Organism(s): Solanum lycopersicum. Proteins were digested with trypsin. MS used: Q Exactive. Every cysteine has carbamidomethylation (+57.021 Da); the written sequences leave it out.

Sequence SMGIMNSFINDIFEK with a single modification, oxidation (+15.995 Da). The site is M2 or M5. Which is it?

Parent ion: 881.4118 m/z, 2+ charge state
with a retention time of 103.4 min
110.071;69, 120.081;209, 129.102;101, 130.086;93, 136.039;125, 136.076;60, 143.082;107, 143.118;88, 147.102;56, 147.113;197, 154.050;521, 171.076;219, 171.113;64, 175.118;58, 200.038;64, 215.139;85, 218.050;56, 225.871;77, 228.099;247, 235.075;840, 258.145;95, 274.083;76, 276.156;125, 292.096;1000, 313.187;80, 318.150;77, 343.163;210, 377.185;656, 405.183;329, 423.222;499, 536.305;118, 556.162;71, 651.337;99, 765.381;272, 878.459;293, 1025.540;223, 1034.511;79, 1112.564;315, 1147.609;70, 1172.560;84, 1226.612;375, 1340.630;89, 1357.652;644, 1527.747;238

The observation of b2 at 235.075, b3 at 292.096 and y11 at 1357.652 is consistent with M2 and inconsistent with M5. M2 is the modified position, so the peptide reads SM(ox)GIMNSFINDIFEK.

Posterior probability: 99%
Labelled peaks:
  120.081 immonium F
  129.102 y1-H2O
  130.086 y1-NH3
  143.118 internal GI-CO
  147.113 y1
  171.076 b2-CH4SO
  171.113 internal GI
  228.099 b3-CH4SO
  235.075 b2
  258.145 y2-H2O
  274.083 b3-H2O
  276.156 y2
  292.096 b3
  318.150 internal M(ox)GI
  343.163 internal IND
  377.185 a4
  405.183 b4
  423.222 y3
  536.305 y4
  651.337 y5
  765.381 y6
  878.459 y7
  1025.540 y8
  1112.564 y9
  1226.612 y10
  1340.630 y11-NH3
  1357.652 y11
  1527.747 y13